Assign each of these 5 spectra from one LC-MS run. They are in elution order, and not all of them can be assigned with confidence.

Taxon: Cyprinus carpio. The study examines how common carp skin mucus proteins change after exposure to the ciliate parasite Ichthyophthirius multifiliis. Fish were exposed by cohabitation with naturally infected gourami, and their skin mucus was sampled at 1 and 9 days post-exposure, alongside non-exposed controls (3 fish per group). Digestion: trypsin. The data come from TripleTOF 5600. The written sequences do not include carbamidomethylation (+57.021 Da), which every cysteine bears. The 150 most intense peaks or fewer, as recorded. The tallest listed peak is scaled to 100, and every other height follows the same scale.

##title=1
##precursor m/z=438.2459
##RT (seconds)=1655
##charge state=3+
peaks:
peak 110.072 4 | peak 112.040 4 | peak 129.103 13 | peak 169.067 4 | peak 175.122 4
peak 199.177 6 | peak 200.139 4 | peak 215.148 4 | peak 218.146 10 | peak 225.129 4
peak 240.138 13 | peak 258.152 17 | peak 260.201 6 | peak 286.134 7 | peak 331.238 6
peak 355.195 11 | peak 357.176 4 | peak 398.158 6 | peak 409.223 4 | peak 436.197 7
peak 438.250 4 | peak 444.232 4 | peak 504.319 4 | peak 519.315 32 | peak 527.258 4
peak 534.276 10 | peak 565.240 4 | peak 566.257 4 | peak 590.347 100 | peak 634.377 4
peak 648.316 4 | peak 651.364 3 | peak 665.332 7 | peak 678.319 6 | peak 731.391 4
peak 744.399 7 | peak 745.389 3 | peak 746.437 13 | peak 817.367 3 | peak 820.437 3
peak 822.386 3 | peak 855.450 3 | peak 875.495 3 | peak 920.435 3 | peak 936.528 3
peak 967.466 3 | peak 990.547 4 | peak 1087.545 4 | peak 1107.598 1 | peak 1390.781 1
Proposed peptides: not identified

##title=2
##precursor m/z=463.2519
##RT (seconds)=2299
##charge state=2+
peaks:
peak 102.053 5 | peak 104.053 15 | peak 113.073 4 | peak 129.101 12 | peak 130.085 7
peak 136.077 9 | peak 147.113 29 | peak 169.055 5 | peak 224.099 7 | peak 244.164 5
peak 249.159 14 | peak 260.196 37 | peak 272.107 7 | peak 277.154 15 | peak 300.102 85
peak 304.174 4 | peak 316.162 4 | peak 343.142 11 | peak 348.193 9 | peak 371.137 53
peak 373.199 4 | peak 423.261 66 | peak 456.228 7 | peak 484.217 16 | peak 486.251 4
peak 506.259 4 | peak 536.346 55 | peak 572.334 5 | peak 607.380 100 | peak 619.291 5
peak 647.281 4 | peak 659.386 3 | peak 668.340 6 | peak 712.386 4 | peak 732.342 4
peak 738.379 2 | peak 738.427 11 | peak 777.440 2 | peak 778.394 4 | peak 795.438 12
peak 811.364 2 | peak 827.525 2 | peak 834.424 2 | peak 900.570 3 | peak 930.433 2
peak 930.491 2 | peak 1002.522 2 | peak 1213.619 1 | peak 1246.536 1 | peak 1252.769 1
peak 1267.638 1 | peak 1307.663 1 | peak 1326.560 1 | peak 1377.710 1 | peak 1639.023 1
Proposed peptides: no confident match

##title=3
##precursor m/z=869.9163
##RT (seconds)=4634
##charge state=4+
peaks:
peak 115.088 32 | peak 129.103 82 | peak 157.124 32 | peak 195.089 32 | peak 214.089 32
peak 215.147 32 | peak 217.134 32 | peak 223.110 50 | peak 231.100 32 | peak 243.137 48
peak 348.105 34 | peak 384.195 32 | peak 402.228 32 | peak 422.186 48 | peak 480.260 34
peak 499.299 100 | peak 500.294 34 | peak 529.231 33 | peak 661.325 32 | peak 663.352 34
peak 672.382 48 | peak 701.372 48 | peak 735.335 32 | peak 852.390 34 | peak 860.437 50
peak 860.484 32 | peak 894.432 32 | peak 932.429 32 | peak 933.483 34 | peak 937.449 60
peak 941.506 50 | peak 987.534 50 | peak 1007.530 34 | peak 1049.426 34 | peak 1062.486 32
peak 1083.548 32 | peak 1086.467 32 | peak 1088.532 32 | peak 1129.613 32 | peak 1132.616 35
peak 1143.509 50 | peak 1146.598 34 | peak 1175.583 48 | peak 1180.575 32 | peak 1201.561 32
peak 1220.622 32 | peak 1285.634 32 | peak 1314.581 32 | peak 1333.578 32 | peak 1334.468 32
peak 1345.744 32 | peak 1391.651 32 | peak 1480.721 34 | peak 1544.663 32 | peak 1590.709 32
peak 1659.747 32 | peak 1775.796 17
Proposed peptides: no confident match

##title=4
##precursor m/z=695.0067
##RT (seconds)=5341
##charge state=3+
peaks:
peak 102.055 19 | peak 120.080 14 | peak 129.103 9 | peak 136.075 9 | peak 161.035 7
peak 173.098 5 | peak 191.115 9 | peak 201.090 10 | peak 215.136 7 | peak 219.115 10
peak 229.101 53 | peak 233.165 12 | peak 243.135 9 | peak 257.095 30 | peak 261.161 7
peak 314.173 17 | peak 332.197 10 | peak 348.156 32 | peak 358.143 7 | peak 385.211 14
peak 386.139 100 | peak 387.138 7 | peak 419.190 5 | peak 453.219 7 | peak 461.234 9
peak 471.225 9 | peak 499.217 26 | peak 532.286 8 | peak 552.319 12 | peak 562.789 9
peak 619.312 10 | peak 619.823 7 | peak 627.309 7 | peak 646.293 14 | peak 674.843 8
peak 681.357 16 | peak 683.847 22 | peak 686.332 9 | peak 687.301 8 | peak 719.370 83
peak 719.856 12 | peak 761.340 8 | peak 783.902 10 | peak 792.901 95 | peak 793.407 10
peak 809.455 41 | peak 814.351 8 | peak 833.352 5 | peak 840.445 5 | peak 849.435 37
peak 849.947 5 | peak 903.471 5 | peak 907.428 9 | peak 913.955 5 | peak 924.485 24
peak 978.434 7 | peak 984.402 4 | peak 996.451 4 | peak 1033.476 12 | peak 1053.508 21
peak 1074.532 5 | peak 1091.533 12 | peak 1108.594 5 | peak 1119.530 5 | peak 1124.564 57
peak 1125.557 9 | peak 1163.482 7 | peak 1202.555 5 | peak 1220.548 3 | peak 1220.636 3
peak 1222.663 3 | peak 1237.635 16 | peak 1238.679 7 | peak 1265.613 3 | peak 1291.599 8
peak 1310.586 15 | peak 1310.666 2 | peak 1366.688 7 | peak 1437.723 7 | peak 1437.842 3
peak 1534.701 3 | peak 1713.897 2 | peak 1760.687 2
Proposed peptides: no confident match

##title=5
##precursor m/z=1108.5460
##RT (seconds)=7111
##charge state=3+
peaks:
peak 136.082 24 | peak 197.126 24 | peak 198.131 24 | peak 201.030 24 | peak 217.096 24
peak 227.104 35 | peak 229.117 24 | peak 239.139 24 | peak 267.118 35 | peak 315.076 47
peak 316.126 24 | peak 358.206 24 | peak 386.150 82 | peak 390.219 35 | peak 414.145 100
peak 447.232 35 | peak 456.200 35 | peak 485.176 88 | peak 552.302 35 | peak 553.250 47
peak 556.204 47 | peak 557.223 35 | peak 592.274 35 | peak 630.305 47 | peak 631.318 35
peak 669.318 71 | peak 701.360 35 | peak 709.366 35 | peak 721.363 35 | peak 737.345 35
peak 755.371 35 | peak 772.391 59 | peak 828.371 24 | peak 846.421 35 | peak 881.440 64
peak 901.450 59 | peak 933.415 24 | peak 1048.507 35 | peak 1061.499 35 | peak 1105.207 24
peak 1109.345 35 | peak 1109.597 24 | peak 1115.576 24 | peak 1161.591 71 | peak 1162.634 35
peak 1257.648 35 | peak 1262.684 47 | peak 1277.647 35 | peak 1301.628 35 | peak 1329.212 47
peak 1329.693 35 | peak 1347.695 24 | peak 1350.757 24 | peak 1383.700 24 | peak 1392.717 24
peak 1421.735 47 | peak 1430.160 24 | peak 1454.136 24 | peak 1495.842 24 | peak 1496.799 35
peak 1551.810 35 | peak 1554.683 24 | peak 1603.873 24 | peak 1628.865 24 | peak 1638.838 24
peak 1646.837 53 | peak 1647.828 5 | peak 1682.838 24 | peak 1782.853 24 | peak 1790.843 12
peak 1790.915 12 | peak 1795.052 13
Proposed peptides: no reliable match